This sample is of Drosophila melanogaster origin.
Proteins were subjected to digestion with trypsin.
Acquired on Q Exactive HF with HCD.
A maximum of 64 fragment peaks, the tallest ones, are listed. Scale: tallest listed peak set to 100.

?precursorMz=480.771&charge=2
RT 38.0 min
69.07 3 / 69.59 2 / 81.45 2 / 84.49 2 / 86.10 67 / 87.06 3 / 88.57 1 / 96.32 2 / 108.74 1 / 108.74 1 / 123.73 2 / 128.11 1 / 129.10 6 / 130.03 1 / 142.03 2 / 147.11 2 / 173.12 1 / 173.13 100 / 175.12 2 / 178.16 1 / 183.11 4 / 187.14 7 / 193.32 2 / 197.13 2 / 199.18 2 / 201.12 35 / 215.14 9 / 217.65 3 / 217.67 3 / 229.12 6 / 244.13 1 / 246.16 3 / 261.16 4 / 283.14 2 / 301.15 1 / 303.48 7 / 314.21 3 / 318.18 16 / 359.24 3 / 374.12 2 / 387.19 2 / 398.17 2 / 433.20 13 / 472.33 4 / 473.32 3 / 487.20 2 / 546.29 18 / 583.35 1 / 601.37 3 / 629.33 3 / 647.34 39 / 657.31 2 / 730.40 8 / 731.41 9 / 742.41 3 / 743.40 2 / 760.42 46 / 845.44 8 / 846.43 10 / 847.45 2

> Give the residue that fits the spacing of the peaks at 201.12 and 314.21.
A difference of 113.09 is observed; it matches leucine or isoleucine (L/I), residue mass 113.08.

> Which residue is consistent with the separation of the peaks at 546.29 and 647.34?
Observed difference: 101.05. Matching residue: threonine (T). Residue mass: 101.05.

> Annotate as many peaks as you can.
147.11 y1
261.16 y2
318.18 y3
433.20 y4
546.29 y5
647.34 y6
760.42 y7
201.12 b2
314.21 b3
129.10 y1-H2O
244.13 y2-NH3
301.15 y3-NH3
629.33 y6-H2O
742.41 y7-H2O
183.11 b2-H2O
173.13 a2
187.14 int. IT-CO
197.13 int. IT-H2O
215.14 int. IT
229.12 int. LD
387.19 int. TLDG
86.10 imm(L/I)
87.06 imm(N)

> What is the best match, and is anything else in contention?
SIITLDGNK - 0.99

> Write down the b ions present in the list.
b2 and b3.